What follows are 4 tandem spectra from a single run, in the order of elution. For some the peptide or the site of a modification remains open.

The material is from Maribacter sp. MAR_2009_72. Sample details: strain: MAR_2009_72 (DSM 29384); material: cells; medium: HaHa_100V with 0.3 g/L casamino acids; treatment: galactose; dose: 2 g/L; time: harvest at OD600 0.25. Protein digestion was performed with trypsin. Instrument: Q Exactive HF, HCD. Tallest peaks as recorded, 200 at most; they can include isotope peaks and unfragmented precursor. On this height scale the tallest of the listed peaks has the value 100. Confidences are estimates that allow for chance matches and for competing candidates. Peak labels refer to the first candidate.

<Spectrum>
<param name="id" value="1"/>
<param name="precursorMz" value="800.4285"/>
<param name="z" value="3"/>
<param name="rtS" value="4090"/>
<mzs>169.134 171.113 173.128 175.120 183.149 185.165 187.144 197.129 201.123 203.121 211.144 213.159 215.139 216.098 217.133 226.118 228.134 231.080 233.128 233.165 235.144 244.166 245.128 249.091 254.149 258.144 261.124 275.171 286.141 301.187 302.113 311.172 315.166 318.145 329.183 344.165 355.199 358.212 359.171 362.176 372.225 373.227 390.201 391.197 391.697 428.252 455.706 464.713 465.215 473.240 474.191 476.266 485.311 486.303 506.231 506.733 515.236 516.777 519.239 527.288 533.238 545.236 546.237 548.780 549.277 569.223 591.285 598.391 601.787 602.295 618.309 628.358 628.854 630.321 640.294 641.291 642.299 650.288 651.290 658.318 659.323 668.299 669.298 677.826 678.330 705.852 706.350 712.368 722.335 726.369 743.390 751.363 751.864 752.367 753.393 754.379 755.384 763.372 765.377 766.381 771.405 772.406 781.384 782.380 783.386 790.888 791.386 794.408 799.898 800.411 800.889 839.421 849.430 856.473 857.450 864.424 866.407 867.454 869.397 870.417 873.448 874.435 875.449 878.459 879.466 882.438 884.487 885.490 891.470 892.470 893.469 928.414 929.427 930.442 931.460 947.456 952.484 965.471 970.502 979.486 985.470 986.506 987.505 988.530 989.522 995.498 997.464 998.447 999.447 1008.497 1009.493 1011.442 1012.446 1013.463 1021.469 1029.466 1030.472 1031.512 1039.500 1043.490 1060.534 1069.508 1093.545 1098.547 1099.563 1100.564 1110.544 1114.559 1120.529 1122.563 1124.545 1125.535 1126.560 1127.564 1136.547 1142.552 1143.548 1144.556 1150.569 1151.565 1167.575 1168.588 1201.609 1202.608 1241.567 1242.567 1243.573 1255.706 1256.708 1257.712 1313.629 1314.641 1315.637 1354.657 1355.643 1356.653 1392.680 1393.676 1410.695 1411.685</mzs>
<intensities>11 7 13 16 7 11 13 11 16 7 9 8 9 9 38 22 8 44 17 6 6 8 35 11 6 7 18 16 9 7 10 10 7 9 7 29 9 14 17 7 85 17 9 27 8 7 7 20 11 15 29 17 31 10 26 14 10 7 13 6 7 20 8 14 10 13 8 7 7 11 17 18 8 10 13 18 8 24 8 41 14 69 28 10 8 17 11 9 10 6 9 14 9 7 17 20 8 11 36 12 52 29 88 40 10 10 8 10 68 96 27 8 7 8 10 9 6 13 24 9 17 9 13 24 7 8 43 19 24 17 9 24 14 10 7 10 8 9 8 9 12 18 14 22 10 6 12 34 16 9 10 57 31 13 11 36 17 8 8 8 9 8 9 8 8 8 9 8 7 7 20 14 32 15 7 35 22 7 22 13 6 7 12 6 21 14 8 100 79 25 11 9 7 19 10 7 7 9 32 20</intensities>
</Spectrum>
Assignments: y2 +QK (275.17), y3 +P (372.23), y4 +I (485.31), y5 +I (598.39), y11 (1255.71), y11^2 (628.36), b6 (569.22), b7 +V (668.30), b8 +L (781.38), b8^2 (391.20), b9 +M[+15.9949] (928.41), b9^2 (464.71), b10 +T (1029.47), b10^2 (515.24), b11 +I (1142.55), y2-NH3 (258.14), y3-NH3 (355.20), y15-H2O^2 (856.47), b7-H2O (650.29), b8-H2O (763.37), b9-CH4SO (864.42), b9-H2O^2 (455.71), b10-CH4SO (965.47), b10-H2O^2 (506.23), b11-H2O (1124.55), a8 (753.39), a11 (1114.56), internal LM[+15.9949]T-H2O (344.17), internal IPF (358.21), internal PFN (359.17), internal LM[+15.9949]T (362.18), internal PFNDA (545.24), internal PFNDAL (658.32), y3 isotope (373.23), b8^2 isotope (391.70), b9^2 isotope (465.22), b10-H2O^2 isotope (506.73), internal PFNDA isotope (546.24), y11^2 isotope (628.85), b7-H2O isotope (651.29), internal PFNDAL isotope (659.32), b7 isotope (669.30), b10 isotope (1030.47), b11 isotope (1143.55), b11 2nd isotope (1144.56), y11 isotope (1256.71), y11 2nd isotope (1257.71)
Best hit: HGETGSVLM[+15.9949]TIPFNDALIIPQK with an M+2 precursor
Reliability: 0.90
Modifications: oxidation on M9 | Monoisotopic mass: 2396.2410 Da

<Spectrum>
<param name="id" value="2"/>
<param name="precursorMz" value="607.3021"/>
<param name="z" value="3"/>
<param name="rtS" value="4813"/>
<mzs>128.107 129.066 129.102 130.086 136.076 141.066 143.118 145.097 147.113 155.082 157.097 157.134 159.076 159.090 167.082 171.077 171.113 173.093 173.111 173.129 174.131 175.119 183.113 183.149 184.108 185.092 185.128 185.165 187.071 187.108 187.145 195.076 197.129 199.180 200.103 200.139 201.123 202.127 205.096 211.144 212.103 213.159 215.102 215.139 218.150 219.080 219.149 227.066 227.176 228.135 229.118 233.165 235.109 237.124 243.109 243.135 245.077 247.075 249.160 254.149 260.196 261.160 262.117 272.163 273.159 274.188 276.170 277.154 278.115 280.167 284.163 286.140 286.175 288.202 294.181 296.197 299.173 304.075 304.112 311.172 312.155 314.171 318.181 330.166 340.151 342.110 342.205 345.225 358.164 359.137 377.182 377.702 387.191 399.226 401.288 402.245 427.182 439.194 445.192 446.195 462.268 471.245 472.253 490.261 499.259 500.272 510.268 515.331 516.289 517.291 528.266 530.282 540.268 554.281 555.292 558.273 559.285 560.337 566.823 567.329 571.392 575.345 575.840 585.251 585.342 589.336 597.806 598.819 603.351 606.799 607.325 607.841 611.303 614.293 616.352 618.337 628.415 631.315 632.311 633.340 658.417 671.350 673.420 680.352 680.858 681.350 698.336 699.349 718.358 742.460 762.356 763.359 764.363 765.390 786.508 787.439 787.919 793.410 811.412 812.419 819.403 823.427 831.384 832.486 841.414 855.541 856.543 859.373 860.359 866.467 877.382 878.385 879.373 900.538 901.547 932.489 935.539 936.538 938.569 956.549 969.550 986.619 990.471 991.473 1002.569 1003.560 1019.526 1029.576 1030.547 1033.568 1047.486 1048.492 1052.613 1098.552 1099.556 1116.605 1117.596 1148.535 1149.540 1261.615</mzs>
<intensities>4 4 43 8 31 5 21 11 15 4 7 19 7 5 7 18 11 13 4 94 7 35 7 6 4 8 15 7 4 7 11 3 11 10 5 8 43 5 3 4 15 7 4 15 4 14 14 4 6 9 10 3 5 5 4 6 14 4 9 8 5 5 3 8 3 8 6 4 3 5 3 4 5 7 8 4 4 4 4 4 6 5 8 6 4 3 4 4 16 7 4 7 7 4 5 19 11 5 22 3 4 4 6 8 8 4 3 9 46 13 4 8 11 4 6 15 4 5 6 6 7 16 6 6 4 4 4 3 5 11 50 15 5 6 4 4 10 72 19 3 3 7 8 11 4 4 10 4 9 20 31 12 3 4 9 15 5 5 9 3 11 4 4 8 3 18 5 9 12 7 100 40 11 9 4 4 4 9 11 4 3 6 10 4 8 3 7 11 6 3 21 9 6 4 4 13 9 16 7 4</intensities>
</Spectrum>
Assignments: y1 +R (175.12), y2 +V (274.19), y3 +A (345.23), y4 +G (402.25), y5 +N (516.29), y6 +D (631.32), y7 +M (762.36), y8 +D (877.38), y8^2 (439.19), y9 +L (990.47), y10 +G (1047.49), y11 +T (1148.54), y12 +L (1261.62), b2 +SI (201.12), b3 +E (330.17), b4 +D (445.19), b5 +I (558.27), y5-NH3 (499.26), y6-NH3 (614.29), y8-H2O (859.37), y8-NH3 (860.36), b2-H2O (183.11), b3-H2O (312.16), b4-H2O (427.18), b5-H2O (540.27), b8-H2O (811.41), a2 (173.13), a5 (530.28), internal GA (129.07), internal TG-H2O (141.07), internal GL-CO (143.12), internal TG (159.08), internal GL (171.11), internal LT-CO (187.15), internal LT-H2O (197.13), internal IL-CO (199.18), internal LT (215.14), internal DM-CO (219.08), internal ED-H2O (227.07), internal IL (227.18), internal GAV (228.14), internal DI (229.12), internal NGA (243.11), internal IE (243.14), internal ED (245.08), internal DM (247.08), internal GLD (286.14), internal DIL (342.21), internal IEDI (471.25), a2 isotope (174.13), b2 isotope (202.13), b4 isotope (446.20), y5 isotope (517.29), y7 isotope (763.36), y7 2nd isotope (764.36), b8-H2O isotope (812.42), y8 isotope (878.39), y9 isotope (991.47), y10 isotope (1048.49), y11 isotope (1149.54)
Best hit: SIEDILTGLDMDNGAVR with an M+1 precursor
Reliability: 0.99
Modifications: none | Monoisotopic mass: 1817.8829 Da

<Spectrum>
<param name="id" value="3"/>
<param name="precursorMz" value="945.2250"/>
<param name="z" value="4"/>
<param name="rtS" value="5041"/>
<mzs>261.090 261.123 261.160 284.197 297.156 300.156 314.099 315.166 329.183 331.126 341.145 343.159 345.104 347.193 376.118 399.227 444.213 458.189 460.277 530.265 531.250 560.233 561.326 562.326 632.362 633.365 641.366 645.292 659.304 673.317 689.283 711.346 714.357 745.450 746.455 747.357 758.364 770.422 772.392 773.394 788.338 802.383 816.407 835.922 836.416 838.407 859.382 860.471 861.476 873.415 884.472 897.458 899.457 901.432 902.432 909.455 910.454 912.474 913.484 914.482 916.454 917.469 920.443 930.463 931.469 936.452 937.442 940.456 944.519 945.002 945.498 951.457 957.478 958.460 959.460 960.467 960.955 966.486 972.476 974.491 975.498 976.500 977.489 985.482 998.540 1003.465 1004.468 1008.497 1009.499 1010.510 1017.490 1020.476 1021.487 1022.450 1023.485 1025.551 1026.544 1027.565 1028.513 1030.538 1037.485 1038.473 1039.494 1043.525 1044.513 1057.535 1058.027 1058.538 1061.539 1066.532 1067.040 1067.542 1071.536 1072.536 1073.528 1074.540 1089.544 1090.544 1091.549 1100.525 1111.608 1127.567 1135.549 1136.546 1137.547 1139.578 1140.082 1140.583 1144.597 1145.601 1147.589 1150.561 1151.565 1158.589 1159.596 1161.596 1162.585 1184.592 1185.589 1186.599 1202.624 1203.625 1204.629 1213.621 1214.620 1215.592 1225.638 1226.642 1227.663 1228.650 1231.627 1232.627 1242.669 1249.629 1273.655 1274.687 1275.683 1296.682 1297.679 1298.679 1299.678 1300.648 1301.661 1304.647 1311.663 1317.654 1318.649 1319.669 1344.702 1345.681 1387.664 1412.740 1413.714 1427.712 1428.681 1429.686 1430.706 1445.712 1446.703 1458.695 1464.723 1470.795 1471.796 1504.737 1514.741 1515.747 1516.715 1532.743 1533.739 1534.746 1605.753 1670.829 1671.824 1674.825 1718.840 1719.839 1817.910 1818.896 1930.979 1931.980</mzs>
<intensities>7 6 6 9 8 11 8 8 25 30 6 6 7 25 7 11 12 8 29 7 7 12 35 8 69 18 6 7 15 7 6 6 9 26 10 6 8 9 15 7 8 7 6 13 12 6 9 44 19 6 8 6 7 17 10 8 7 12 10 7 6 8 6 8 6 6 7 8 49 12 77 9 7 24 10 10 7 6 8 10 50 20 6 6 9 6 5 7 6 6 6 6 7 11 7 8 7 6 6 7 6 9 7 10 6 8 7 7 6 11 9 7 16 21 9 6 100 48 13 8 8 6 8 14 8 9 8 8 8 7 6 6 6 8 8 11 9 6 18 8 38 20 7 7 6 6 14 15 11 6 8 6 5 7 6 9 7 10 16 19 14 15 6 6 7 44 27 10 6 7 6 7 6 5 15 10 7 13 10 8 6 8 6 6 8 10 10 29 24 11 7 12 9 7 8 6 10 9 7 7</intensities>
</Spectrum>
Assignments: y3 +EAK (347.19), y4 +L (460.28), y5 +T (561.33), y6 +A (632.36), y7 +I (745.45), y8 +D (860.47), y9 +D (975.50), y10 +N (1089.54), y11 +L (1202.62), y12 +D (1317.65), y13 +Q (1445.71), y14 +S (1532.74), b3 +VLA (284.20), b4 +D (399.23), b5 +M (530.27), b6 +E (659.30), b7 +L (772.39), b8 +E (901.43), b9 +G (958.46), b10 +I (1071.54), b11 +N (1185.59), b12 +L (1298.68), b13 +D (1413.71), b15 +KE (1670.83), b15^2 (835.92), b16 +F (1817.91), b16^2 (909.46), b17 +L (1930.98), b19^2 +NS (1066.53), b27^2 (1516.72), y3-H2O (329.18), y9-H2O (957.48), y13-H2O (1427.71), y13-NH3 (1428.68), y13-H2O^2 (714.36), y14-H2O (1514.74), y14-NH3^2 (758.36), b19-H2O^2 (1057.54), a9 (930.46), internal ME (261.09), internal FL (261.16), internal LNS-H2O (297.16), internal LAD (300.16), internal LNS (315.17), internal SQD (331.13), internal NLD (343.16), internal NDD (345.10), internal DME (376.12), internal DLND (458.19), y5 isotope (562.33), y6 isotope (633.37), y7 isotope (746.46), b7 isotope (773.39), y8 isotope (861.48), b8 isotope (902.43), a9 isotope (931.47), b9 isotope (959.46), b9 2nd isotope (960.47), y9 isotope (976.50), b19^2 isotope (1067.04), b19^2 2nd isotope (1067.54), b10 isotope (1072.54), y10 isotope (1090.54), y10 2nd isotope (1091.55), b11 isotope (1186.60), y11 isotope (1203.63), y11 2nd isotope (1204.63), b12 isotope (1299.68), y12 isotope (1318.65), y13-NH3 isotope (1429.69), y14-H2O isotope (1515.75), y14 isotope (1533.74), y14 2nd isotope (1534.75), b15 isotope (1671.82), b17 isotope (1931.98)
Best hit: VLADMELEGINLDKEFLNSLSQDLNDDIATLEAK with an M+1 precursor
Reliability: 0.98
Modifications: none | Monoisotopic mass: 3775.8714 Da

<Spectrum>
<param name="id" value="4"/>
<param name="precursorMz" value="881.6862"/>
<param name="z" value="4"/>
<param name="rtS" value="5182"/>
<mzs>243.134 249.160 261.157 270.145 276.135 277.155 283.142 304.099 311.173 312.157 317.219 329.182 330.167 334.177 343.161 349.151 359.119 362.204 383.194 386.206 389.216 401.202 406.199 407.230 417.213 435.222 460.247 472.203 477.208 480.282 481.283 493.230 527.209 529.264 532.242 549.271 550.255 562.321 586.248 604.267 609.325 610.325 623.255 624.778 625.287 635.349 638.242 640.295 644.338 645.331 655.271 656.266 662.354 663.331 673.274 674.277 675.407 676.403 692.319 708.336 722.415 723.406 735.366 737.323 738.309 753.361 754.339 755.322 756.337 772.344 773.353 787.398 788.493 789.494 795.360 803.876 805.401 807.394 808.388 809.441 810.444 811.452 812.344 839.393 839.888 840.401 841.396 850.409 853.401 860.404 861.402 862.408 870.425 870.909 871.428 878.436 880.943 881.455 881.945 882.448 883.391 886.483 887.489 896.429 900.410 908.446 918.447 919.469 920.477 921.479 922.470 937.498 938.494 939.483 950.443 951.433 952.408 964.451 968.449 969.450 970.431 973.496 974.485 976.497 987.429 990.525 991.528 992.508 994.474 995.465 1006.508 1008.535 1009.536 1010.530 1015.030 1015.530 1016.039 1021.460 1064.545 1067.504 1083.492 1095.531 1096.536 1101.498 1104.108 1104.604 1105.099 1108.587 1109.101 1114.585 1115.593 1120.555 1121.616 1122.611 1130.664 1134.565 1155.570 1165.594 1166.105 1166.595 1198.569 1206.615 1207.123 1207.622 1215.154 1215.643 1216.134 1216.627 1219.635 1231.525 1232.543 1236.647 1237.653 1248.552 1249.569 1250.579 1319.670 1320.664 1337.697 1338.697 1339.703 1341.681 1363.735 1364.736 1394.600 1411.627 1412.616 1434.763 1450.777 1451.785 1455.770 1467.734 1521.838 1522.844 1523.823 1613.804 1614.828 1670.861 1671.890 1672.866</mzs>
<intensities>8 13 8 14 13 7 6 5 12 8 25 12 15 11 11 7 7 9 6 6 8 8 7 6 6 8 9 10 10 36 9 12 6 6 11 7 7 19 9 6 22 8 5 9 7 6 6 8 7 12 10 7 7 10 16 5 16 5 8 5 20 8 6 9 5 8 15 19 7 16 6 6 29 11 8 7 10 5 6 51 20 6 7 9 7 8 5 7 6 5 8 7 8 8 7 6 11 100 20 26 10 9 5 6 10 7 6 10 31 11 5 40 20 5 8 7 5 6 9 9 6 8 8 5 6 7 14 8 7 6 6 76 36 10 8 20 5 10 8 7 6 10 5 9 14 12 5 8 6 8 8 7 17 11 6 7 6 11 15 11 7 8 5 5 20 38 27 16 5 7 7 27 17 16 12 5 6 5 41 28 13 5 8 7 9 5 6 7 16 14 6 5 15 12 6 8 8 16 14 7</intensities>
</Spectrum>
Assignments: y3 +IGK (317.22), y4 +Y (480.28), y5 +E (609.33), y6 +L (722.42), y7 +S (809.44), y8 +Q (937.50), y9 +A (1008.54), y10 +I (1121.62), y11 +D (1236.65), y12 +T (1337.70), y13 +L (1450.78), y15 +GY (1670.86), b3 +NLD (343.16), b4 +E (472.20), b5 +N (586.25), b6 +S (673.27), b7 +V (772.34), b9 +GA (900.41), b10 +S (987.43), b12 +NF (1248.55), b13 +Y (1411.63), y8-NH3 (920.48), y8-H2O^2 (460.25), y9-H2O (990.53), y11-NH3 (1219.64), y12-H2O (1319.67), b6-H2O (655.27), b7-H2O (754.34), b7-NH3 (755.32), b8-NH3 (812.34), b12-NH3 (1231.53), b13-NH3 (1394.60), internal LE (243.13), internal YI-CO (249.16), internal YI (277.16), internal INT-H2O (311.17), internal LTD-H2O (312.16), internal INT (329.18), internal LTD (330.17), internal LGY (334.18), internal SNF (349.15), internal DEN (359.12), internal NTLG (386.21), internal TDIA (401.20), internal LEY (406.20), internal TLGY (435.22), internal YLTD (493.23), y4 isotope (481.28), y5 isotope (610.33), b6 isotope (674.28), b7 isotope (773.35), y7 isotope (810.44), y7 2nd isotope (811.45), y8-NH3 isotope (921.48), y8 isotope (938.49), y9-H2O isotope (991.53), y9 isotope (1009.54), y9 2nd isotope (1010.53), y10 isotope (1122.61), y11 isotope (1237.65), y12-H2O isotope (1320.66), y12 isotope (1338.70), y12 2nd isotope (1339.70), y13 isotope (1451.79)
Best hit: NLDENSVGASNFYINTLGYLTDIAQSLEYIGK with an M+1 precursor
Reliability: 0.75
Could also be: NLDENSVGASNFYIN[+0.9840]TLGYLTDIAQSLEYIGK - 0.25